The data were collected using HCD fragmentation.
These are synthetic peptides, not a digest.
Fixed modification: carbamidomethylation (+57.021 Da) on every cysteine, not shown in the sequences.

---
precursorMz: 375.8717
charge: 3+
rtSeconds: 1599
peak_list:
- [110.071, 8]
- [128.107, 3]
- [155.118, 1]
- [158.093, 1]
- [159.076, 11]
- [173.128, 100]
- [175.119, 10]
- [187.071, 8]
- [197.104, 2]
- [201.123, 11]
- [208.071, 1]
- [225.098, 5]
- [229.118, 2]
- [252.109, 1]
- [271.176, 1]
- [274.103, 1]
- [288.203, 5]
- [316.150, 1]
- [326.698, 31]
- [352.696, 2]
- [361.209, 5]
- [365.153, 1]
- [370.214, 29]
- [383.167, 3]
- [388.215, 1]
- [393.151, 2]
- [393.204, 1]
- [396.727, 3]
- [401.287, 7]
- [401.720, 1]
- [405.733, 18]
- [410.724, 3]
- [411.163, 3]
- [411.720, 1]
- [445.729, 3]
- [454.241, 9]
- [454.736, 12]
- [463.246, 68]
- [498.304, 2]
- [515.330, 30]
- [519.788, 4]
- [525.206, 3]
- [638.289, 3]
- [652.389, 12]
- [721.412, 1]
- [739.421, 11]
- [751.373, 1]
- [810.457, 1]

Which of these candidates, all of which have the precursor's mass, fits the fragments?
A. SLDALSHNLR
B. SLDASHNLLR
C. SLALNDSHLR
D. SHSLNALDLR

It is B, SLDASHNLLR. b and y ion matches: 10 for A, 14 for B, 5 for C and 4 for D.

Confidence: 99%
Assigned peaks: a2 = 173.13, y8^2 = 463.25, y5^2 = 326.70, y4 = 515.33, y6^2 = 370.21, y7^2 = 405.73, y5 = 652.39, y8-NH3^2 = 454.74, internal AS = 159.08, b2 = 201.12, y6 = 739.42, y1 = 175.12, y8-H2O^2 = 454.24, internal DA = 187.07, immonium H = 110.07, y3 = 401.29, y6-H2O^2 = 361.21, internal SH = 225.10, y2 = 288.20, y9^2 = 519.79, y7-H2O^2 = 396.73, internal DASH = 411.16, internal LD = 229.12, y4-NH3 = 498.30, internal SH-CO = 197.10, internal DAS = 274.10, y1-NH3 = 158.09, b3 = 316.15, y7 = 810.46, y6-H2O = 721.41, internal HN = 252.11, y2-NH3 = 271.18